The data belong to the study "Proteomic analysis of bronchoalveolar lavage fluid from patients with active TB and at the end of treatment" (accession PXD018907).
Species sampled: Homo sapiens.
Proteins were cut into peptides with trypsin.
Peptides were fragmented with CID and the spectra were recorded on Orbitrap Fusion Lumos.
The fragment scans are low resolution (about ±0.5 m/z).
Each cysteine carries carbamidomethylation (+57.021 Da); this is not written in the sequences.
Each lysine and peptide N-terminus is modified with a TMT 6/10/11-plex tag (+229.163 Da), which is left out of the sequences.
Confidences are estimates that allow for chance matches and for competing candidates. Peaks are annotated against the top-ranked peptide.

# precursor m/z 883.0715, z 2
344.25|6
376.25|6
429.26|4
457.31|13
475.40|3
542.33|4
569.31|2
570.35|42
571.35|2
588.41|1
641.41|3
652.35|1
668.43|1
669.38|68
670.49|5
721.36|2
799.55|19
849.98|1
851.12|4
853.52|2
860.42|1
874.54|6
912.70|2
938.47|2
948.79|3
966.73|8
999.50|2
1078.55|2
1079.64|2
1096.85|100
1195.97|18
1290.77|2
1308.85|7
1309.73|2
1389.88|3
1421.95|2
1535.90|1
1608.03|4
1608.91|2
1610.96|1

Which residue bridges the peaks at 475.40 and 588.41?
The step is 113.01; leucine or isoleucine (L/I) has residue mass 113.08 and matches it.

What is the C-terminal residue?
K (lysine).

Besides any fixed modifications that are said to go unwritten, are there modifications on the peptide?
No, there is none to report.

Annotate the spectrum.
344.25 [b1], 376.25 [y1], 429.26 [a2], 457.31 [b2], 475.40 [y2], 542.33 [a3], 570.35 [b3], 588.41 [y3], 641.41 [a4], 669.38 [b4], 670.49 [b4 isotope], 799.55 [y5], 853.52 [b6], 948.79 [b7-H2O], 966.73 [b7], 1096.85 [y8], 1195.97 [y9], 1308.85 [y10], 1309.73 [y10 isotope], 1389.88 [b11], 1421.95 [y11]

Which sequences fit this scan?
NLLVPSLPNLVK
Conf.: confident, 99%

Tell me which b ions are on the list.
b1, b2, b3, b4, b6, b7 and b11.

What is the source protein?
BPI fold-containing family B member 1 (BPIFB1, Q8TDL5), residues 186 to 197.